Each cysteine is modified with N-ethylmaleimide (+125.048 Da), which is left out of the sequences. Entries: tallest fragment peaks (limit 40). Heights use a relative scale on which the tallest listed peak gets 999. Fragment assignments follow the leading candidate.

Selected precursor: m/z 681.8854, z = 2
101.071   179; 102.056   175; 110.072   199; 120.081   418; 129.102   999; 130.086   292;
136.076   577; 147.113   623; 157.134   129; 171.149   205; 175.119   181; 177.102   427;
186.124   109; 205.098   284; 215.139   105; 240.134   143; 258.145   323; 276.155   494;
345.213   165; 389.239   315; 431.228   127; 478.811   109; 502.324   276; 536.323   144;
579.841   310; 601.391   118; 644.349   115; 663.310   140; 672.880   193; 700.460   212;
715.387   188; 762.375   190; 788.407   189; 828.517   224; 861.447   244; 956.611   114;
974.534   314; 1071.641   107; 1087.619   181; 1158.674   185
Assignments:
- Q immonium, 101.071
- E immonium, 102.056
- F immonium, 120.081
- y1-H2O, 129.102
- y1-NH3, 130.086
- y1, 147.113
- a2, 177.102
- b2, 205.098
- y2-H2O, 258.145
- y2, 276.155
- y3, 389.239
- b8 2+, 431.228
- y8 2+, 478.811
- y4, 502.324
- y9 2+, 536.323
- y10 2+, 579.841
- y5, 601.391
- b6, 663.310
- prec-H2O 2+, 672.880
- y6, 700.460
- b7, 762.375
- y7, 828.517
- b8, 861.447
- y8, 956.611
- b9, 974.534
- y9, 1071.641
- b10, 1087.619
- y10, 1158.674
Sequences that fit:
1) GFSDKQVVLLEK, 0.99
Mods: none
Molecular formula: C62H103N15O19
Calculated mass: 1361.7555 Da
Error: +0.6 ppm
Explained intensity: 77%
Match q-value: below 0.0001
From protein: Insulin-degrading enzyme (Ide, P22817)
Species: Drosophila melanogaster
Stretches of unproven order: G1-F2

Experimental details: The sample is from Drosophila melanogaster. Recorded for this sample: strain: S2R+; material: cells; genotype: control knockdown (lacZ dsRNA). Enzymatic digestion was performed using trypsin. Run on Q Exactive Plus, fragmented with HCD.